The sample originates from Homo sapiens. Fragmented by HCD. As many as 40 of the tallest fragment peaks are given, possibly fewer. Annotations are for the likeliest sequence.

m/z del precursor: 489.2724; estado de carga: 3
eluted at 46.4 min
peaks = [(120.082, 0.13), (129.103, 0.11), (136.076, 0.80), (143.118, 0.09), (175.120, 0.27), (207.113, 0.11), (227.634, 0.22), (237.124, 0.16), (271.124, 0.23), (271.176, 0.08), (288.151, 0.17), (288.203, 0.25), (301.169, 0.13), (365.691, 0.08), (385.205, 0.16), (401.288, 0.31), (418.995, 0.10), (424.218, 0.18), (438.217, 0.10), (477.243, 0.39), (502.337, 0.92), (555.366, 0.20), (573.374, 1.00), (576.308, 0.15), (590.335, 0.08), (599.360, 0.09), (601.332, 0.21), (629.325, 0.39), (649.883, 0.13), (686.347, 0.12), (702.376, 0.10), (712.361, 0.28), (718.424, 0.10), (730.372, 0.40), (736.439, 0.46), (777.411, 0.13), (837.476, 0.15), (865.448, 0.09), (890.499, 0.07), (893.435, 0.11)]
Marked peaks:
m/z 120.08: F immonium
m/z 136.08: Y immonium
m/z 175.12: y1
m/z 271.12: b2-NH3
m/z 271.18: y2-NH3
m/z 288.15: b2
m/z 288.20: y2
m/z 365.69: b6^2+
m/z 385.21: b3
m/z 401.29: y3
m/z 438.22: b7-H2O^2+
m/z 502.34: y4
m/z 555.37: y5-H2O
m/z 573.37: y5
m/z 601.33: a5
m/z 629.33: b5
m/z 702.38: a6
m/z 712.36: b6-H2O
m/z 718.42: y6-H2O
m/z 730.37: b6
m/z 736.44: y6
m/z 837.48: y7
m/z 865.45: a7
m/z 893.44: b7
Best candidate: MRPPFTYATLIR
Conf.: high, 99%
Not ruled out: -
Elemental formula: C68H108N18O16S
Matched intensity: 75%
Backbone bonds with an ion: 9 of 11
Protein match: Forkhead box protein P3 (FOXP3, Q9BZS1)
Residues: 336-347